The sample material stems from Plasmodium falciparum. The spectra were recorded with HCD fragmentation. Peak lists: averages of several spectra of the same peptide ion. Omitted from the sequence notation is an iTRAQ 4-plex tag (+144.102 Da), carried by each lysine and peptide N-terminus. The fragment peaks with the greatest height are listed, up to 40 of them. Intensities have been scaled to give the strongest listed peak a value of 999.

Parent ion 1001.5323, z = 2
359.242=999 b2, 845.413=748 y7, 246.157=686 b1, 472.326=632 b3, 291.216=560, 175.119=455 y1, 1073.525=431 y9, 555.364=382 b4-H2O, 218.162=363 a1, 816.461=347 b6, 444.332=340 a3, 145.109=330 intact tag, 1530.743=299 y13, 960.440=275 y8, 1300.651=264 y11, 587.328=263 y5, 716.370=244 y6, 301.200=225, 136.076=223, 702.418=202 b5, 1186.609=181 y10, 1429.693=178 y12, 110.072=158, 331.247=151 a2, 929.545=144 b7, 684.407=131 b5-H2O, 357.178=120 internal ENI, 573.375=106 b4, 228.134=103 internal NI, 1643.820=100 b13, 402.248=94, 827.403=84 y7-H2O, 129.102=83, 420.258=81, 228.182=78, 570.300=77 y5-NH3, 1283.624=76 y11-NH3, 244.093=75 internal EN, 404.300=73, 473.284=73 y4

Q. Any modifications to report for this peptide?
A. Modifications to report: none.

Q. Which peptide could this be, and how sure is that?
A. TLLTENIIDEENNAIR
ID confidence: high, 99%
Could also be: none

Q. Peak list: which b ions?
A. b1, b2, b3, b4, b5, b6, b7 and b13.

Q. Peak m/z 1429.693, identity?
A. m/z 1429.693 corresponds to y12, i.e. the last 12 residues (ENIIDEENNAIR), charge 1+.

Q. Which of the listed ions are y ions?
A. y1, y4, y5, y6, y7, y8, y9, y10, y11, y12 and y13.